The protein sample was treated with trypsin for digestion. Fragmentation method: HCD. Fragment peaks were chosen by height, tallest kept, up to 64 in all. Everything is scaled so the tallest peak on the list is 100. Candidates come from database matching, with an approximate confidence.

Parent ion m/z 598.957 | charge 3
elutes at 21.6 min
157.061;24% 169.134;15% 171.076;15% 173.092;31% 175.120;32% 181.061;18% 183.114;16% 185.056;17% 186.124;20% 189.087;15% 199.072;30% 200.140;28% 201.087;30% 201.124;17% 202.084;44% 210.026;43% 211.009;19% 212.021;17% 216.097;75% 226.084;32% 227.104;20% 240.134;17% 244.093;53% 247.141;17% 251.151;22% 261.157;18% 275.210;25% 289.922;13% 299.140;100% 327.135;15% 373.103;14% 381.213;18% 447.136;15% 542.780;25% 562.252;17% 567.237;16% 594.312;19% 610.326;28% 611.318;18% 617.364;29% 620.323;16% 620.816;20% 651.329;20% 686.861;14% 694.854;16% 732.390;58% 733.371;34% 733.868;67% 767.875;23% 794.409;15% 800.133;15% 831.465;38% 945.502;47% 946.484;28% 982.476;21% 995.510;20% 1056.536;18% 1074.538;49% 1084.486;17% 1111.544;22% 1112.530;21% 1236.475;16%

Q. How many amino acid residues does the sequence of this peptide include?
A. It contains 15 residues.

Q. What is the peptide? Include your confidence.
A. {"NEYSNLENVDNEVKK": "99%"}

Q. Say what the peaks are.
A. {"216.097": "a(2)", "226.084": "b(2)-H2O", "244.093": "b(2)", "275.210": "y(2)", "594.312": "y(10)^2", "617.364": "y(5)", "651.329": "y(11)^2", "694.854": "y(12)^2", "732.390": "y(6)", "767.875": "y(13)-NH3^2", "831.465": "y(7)", "945.502": "y(8)", "1056.536": "y(9)-H2O", "1074.538": "y(9)"}

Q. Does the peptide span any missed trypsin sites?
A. 1 left uncut: after K14.